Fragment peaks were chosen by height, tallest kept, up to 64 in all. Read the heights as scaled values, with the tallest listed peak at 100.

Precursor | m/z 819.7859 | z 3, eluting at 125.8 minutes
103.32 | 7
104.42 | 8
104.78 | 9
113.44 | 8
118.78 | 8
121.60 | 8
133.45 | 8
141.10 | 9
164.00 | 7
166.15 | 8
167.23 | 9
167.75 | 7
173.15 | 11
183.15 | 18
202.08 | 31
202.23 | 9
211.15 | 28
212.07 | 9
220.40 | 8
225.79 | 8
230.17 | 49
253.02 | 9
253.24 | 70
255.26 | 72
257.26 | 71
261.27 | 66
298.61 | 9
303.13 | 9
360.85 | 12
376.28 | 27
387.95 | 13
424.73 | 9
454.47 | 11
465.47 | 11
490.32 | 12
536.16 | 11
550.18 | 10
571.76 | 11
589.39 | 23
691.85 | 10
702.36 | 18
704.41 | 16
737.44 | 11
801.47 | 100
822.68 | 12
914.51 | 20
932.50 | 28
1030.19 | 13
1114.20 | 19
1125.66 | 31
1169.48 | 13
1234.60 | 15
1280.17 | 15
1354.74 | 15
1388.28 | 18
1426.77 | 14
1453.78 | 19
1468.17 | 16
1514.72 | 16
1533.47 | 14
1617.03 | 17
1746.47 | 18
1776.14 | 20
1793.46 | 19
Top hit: SNTPILVNDK[TMT6plex]DVMPDVNK[TMT6plex]
Confidence: confident, 99%
Modifications: a TMT 6/10/11-plex tag on K10 and a TMT 6/10/11-plex tag on K18
Elemental formula: C101[13C]8H183N25[15N]2O34S
Monoisotopic mass: 2456.3351 Da
Species: Mytilus galloprovincialis
Residues the ladder does not order: S1-N2, P4-D11
Ion assignments: y5+ (801.47); whole tag (230.17); b2+ (202.08); y6+ (932.50); y1+ (376.28); y3+ (589.39); y6-H2O+ (914.51); internal NDK[TMT6plex]D (702.36); y4+ (704.41); b11+ (1426.77); y2+ (490.32); b3+ (303.13)

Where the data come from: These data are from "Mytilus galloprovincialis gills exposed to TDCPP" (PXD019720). Sample source (organism): Mytilus galloprovincialis. The sample: run type: fraction series; material: gills; mixed conditions: control, solvent control (acetone) and TDCPP 10 µg/L at 7 and 28 days; extract: high pH reversed-phase peptide fraction; fraction: fraction 4. Protein cleavage by trypsin. Acquired on LTQ Orbitrap Elite.